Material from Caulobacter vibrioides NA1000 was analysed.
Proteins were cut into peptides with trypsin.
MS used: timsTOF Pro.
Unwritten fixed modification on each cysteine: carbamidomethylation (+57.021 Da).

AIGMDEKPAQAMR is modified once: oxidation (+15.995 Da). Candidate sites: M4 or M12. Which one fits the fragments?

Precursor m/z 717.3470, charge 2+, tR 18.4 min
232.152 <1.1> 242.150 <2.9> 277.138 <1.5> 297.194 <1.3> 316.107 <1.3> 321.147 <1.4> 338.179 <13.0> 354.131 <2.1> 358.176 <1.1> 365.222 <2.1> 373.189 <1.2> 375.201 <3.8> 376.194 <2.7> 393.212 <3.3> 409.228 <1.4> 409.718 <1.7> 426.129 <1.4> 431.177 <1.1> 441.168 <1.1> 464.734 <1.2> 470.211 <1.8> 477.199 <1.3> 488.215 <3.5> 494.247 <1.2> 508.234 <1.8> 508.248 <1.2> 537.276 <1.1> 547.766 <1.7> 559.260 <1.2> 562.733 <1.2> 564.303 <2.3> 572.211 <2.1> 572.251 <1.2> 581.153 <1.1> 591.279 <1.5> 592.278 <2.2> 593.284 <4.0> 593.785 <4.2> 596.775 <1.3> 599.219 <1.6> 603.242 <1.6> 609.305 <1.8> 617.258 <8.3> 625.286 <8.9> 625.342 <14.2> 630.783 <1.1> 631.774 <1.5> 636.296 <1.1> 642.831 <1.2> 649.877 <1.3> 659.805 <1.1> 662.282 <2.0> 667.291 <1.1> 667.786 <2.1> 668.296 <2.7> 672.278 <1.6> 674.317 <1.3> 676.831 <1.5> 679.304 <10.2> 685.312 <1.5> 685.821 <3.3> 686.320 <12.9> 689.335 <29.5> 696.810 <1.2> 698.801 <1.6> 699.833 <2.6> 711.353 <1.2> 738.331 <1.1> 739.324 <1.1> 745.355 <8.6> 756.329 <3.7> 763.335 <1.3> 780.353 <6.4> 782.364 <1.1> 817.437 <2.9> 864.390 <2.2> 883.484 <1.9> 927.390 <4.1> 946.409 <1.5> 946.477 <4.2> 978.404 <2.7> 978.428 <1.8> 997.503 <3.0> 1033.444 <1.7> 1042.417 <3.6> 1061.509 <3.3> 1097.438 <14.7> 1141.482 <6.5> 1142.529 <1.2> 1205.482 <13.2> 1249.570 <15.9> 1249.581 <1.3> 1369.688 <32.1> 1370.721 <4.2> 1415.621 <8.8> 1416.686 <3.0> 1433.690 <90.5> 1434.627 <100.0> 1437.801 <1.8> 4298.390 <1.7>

The signal assigned to b6 at 617.258, y6 at 689.335 and b7 at 745.355 is compatible with M12 and not with M4. site: M12 | peptide: AIGMDEKPAQAM[Oxidation]R.

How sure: 99%
Peaks accounted for: y5 at 592.278, y6 at 689.335, y7 at 817.437, y7^2+ at 409.228, y8 at 946.477, y9 at 1061.509, y10^2+ at 596.775, y11 at 1249.570, y11^2+ at 625.286, b3 at 242.150, b4 at 373.189, b5 at 488.215, b6 at 617.258, b7 at 745.355, y6-CH4SO at 625.342, y8-H2O^2+ at 464.734, y9-CH4SO at 997.503, y11-CH4SO^2+ at 593.284, b5-H2O at 470.211, b11-H2O^2+ at 547.766, precursor at 1433.690, y11-CH4SO^2+ 13C at 593.785
Another precursor seems to contribute: TKYDM[Oxidation]TPEDYR/2 at m/z 717.81, with y2 at 338.179, b3 at 393.212, y5 at 679.304, y6 at 780.353, y7 at 927.390, y8 at 1042.417, b9 at 1097.438, y9 at 1205.482